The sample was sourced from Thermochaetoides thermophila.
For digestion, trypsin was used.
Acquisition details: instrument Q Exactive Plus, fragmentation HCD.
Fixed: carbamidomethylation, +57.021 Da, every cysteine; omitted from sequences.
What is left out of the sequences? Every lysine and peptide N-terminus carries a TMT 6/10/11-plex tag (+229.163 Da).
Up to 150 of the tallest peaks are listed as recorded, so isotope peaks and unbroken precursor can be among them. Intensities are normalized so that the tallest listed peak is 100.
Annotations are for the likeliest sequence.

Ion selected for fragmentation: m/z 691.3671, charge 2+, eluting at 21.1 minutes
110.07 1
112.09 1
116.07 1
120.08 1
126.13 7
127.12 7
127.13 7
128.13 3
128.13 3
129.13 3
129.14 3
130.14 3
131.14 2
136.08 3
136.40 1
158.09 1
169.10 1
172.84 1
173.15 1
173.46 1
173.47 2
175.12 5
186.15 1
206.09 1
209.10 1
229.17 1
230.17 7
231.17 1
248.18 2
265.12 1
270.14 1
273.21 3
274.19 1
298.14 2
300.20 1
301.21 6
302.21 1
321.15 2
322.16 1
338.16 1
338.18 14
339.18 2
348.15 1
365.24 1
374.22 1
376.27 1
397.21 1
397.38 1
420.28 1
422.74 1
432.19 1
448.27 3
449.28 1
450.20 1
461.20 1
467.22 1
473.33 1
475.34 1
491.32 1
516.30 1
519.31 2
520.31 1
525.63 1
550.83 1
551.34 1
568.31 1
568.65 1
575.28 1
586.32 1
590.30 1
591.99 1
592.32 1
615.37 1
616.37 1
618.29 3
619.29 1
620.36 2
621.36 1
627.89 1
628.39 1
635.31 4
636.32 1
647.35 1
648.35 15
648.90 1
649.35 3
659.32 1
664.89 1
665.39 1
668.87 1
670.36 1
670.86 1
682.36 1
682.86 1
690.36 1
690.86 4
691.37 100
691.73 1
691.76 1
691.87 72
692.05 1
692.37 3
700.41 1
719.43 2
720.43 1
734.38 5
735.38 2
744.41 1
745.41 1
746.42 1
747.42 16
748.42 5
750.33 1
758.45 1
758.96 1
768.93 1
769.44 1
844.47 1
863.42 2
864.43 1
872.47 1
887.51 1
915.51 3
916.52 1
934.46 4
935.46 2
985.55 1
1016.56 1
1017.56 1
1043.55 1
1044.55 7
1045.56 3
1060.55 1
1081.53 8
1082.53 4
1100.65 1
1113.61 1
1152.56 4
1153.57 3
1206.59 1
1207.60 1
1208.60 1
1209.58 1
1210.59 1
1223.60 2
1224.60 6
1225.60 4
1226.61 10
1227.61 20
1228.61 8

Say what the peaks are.
691.37 (parent²⁺), 691.87 (parent²⁺ isotope), 747.42 (b(5)), 648.35 (b(4)), 338.18 (y(2)), 1081.53 (y(9)), 127.13 (reporter ion), 127.12 (reporter ion), 1044.55 (b(8)), 126.13 (reporter ion), 230.17 (intact tag), 301.21 (b(1)), 734.38 (y(6)), 175.12 (y(1)), 748.42 (b(5) isotope), 934.46 (y(8)), 635.31 (y(5)), 1082.53 (y(9) isotope), 1045.56 (b(8) isotope), 273.21 (a(1)), 692.37 (parent²⁺ 2nd isotope), 618.29 (y(5)-NH3), 448.27 (b(2)), 129.14 (reporter ion), 136.08 (imm. Y), 128.13 (reporter ion), 649.35 (b(4) isotope), 915.51 (b(7)), 128.13 (reporter ion), 130.14 (reporter ion), 129.13 (reporter ion), 863.42 (y(7)), 298.14 (internal-PAE), 131.14 (reporter ion), 519.31 (b(3)), 719.43 (a(5)), 321.15 (y(2)-NH3), 735.38 (y(6) isotope), 935.46 (y(8) isotope), 339.18 (y(2) isotope), 620.36 (a(4)), 158.09 (y(1)-NH3), 169.10 (internal-PA), 1016.56 (a(8)), 682.86 (parent-H2O²⁺ isotope), 682.36 (parent-H2O²⁺), 420.28 (a(2)), 619.29 (y(5)-NH3 isotope), 864.43 (y(7) isotope), 636.32 (y(5) isotope), 844.47 (b(6)), 916.52 (b(7) isotope), 720.43 (a(5) isotope), 491.32 (a(3)), 461.20 (internal-PAEY), 520.31 (b(3) isotope), 1017.56 (a(8) isotope), 348.15 (internal-FAE), 887.51 (a(7)), 120.08 (imm. F), 467.22 (y(3)), 302.21 (b(1) isotope), 621.36 (a(4) isotope), 231.17 (intact tag isotope), 450.20 (y(3)-NH3), 449.28 (b(2) isotope), 322.16 (y(2)-NH3 isotope), 397.21 (internal-AEVP), 112.09 (imm. R-NH3)

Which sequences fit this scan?
AFAEVPAEYR (99%)